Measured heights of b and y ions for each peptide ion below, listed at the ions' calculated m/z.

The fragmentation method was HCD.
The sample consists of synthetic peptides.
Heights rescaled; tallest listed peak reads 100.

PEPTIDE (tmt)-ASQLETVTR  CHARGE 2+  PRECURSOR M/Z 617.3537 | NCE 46
175.119		85 [y1]
276.167		16 [y2]
301.207		30 [b1]
375.235		8 [y3]
388.239		31 [b2]
476.283		29 [y4]
516.298		100 [b3]
605.325		6 [y5]
629.382		48 [b4]
718.409		9 [y6]
758.425		51 [b5]
846.468		4 [y7]
859.472		17 [b6]
933.500		12 [y8]

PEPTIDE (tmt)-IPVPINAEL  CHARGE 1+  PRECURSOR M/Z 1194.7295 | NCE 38
261.145		2 [y2]
343.254		100 [b1]
440.307		36 [b2]
446.225		2 [y4]
539.375		40 [b3]
636.428		2 [b4]
656.361		9 [y6]
749.512		3 [b5]
863.555		3 [b6]
934.592		1 [b7]

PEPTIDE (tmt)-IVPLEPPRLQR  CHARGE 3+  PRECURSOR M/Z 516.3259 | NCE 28
175.119		8 [y1]
335.211		1 [y5(2+)]
343.254		8 [b1]
383.738		100 [y6(2+)]
416.262		1 [y3]
442.323		23 [b2]
553.327		10 [y9(2+)]
566.358		1 [b8(2+)]
602.862		7 [y10(2+)]
652.460		7 [b4]
686.929		7 [b10(2+)]
766.468		3 [y6]
781.502		34 [b5]
1105.648		1 [y9]

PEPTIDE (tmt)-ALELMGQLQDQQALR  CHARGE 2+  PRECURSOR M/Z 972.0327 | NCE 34
175.119		7 [y1]
288.203		1 [y2]
301.207		13 [b1]
359.240		2 [y3]
414.291		8 [b2]
487.299		1 [y4]
543.334		19 [b3]
615.357		20 [y5]
656.418		12 [b4]
730.384		2 [y6]
787.459		7 [b5]
844.480		2 [b6]
858.443		2 [y7]
971.527		7 [y8]
972.539		100 [b7]
1085.623		2 [b8]
1156.607		5 [y10]
1213.681		1 [b9]
1287.647		4 [y11]
1328.708		3 [b10]
1400.731		2 [y12]
1529.774		1 [y13]

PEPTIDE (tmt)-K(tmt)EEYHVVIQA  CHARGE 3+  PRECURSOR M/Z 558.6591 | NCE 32
218.114		6 [y2]
331.198		3 [y3]
423.260		4 [b3(2+)]
504.792		17 [b4(2+)]
573.321		100 [b5(2+)]
622.856		42 [b6(2+)]
672.390		25 [b7(2+)]
728.932		3 [b8(2+)]
1008.577		1 [b4]

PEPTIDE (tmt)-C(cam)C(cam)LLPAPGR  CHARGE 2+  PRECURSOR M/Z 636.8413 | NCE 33
175.119		67 [y1]
329.193		36 [y3]
390.201		27 [b1]
400.230		6 [y4]
497.283		76 [y5]
550.232		27 [b2]
610.367		18 [y6]
663.316		58 [b3]
723.451		12 [y7]
776.400		100 [b4]
883.482		24 [y8]
944.490		58 [b6]
1098.564		12 [b8]